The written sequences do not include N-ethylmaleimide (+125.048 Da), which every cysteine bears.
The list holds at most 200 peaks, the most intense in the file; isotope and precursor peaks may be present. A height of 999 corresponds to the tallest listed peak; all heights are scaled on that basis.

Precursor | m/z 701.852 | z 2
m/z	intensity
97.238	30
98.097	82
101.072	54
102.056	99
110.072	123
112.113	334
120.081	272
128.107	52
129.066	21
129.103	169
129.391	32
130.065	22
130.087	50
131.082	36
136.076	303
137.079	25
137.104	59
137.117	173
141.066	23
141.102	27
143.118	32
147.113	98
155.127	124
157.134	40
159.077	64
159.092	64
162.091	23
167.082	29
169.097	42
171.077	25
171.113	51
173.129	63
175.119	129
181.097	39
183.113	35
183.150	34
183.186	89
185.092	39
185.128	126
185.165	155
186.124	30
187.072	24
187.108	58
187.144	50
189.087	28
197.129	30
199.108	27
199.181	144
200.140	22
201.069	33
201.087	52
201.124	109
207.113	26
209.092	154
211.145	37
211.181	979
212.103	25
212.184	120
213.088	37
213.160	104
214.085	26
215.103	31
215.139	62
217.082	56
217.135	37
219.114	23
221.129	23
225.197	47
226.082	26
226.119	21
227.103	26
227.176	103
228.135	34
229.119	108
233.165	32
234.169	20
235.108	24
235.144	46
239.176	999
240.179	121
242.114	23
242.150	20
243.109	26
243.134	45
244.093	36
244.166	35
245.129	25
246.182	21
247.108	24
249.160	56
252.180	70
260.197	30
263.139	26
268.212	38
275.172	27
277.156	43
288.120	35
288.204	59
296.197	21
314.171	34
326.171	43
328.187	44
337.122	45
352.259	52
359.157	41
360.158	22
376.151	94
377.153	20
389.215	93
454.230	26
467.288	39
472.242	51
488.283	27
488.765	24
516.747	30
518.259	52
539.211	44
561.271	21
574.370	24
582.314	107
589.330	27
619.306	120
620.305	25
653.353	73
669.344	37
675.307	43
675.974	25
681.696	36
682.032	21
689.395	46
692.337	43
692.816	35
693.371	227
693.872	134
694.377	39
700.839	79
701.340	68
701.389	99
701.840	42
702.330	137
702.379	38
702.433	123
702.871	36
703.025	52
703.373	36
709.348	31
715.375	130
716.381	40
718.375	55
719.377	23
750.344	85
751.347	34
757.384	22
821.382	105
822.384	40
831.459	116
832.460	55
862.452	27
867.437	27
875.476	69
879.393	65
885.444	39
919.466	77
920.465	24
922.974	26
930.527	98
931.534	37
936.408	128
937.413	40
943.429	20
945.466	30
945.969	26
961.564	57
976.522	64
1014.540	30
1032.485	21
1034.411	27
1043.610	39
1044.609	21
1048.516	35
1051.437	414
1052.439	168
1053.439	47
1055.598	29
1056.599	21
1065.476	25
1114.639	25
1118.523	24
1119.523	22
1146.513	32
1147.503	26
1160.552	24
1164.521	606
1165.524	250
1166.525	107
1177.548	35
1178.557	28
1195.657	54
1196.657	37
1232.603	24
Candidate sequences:
* [+26.0157]-VLIDDAMTENQK (moderate, 75%)
Neutral mass: 1401.689 Da
Fragment ions: 98.097 a1, 101.072 immonium Q, 102.056 immonium E, 129.103 y1-H2O, 130.087 y1-NH3, 147.113 y1, 211.181 a2, 212.184 a2 M+1, 239.176 b2, 240.179 b2 M+1, 275.172 y2, 352.259 b3, 389.215 y3, 467.288 b4, 518.259 y4, 582.314 b5, 619.306 y5, 620.305 y5 M+1, 653.353 b6, 750.344 y6, 751.347 y6 M+1, 821.382 y7, 822.384 y7 M+1, 867.437 b8-H2O, 885.444 b8, 936.408 y8, 937.413 y8 M+1, 1034.411 y9-NH3, 1051.437 y9, 1052.439 y9 M+1, 1053.439 y9 M+2, 1146.513 y10-H2O, 1164.521 y10, 1165.524 y10 M+1, 1166.525 y10 M+2

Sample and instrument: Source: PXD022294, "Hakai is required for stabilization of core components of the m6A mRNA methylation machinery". The sample was obtained from Drosophila melanogaster. The sample: strain: S2R+; material: cells; silac mix: Hakai knockdown (heavy) vs lacZ control knockdown (light), forward. Proteins were subjected to digestion with trypsin. How were the spectra acquired? On Q Exactive Plus, using HCD.